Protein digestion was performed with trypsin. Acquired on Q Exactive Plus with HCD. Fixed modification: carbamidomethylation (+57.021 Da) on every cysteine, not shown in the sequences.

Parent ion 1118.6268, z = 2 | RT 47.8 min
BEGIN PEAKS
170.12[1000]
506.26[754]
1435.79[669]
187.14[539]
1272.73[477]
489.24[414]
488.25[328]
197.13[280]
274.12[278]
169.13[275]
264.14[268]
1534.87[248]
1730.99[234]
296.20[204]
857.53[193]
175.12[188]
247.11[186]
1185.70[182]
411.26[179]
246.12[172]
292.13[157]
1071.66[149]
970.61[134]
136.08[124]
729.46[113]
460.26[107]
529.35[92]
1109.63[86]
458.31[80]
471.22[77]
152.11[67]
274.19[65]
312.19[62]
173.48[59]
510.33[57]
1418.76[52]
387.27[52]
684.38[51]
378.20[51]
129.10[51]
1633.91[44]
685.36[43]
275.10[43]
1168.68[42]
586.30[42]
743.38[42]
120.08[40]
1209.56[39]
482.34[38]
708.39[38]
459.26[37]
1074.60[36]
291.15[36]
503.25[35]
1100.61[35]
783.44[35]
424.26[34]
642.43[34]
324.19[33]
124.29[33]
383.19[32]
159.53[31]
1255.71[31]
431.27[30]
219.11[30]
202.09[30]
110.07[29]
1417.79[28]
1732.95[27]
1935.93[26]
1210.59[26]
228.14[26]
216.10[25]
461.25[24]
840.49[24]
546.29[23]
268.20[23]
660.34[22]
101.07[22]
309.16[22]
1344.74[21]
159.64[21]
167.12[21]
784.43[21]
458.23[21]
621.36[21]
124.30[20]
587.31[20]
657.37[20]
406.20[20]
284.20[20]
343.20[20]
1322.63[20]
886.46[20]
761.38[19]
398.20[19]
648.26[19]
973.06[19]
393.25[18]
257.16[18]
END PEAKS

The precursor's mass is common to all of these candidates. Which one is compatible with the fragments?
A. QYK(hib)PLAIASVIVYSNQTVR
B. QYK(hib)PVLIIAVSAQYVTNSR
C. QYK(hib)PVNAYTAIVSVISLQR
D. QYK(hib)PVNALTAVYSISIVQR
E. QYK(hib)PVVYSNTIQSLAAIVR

QYK(hib)PVVYSNTIQSLAAIVR, labeled E.

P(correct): 90%
Peak assignments: 101.07 (a1); 136.08 (imm. Y); 169.13 (int. PV-CO); 175.12 (y1); 197.13 (int. PV); 216.10 (int. NT); 257.16 (y2-NH3); 264.14 (a2); 274.12 (b2-H2O); 274.19 (y2); 275.10 (b2-NH3); 284.20 (int. AIV); 292.13 (b2); 296.20 (int. PVV); 312.19 (int. K(hib)P); 343.20 (int. TIQ); 378.20 (int. YK(hib)); 387.27 (y3); 411.26 (int. K(hib)PV); 458.31 (y4); 459.26 (int. PVVY); 488.25 (b3-H2O); 489.24 (b3-NH3); 506.26 (b3); 510.33 (int. K(hib)PVV); 529.35 (y5); 546.29 (int. PVVYS); 586.30 (b4-NH3); 642.43 (y6); 684.38 (b5-H2O); 685.36 (b5-NH3); 729.46 (y7); 783.44 (b6-H2O); 784.43 (b6-NH3); 840.49 (y8-NH3); 857.53 (y8); 970.61 (y9); 973.06 (y17^2+); 1071.66 (y10); 1109.63 (parent-H2O^2+); 1168.68 (y11-NH3); 1185.70 (y11); 1255.71 (y12-NH3); 1272.73 (y12); 1417.79 (y13-H2O); 1418.76 (y13-NH3); 1435.79 (y13); 1534.87 (y14); 1633.91 (y15); 1730.99 (y16)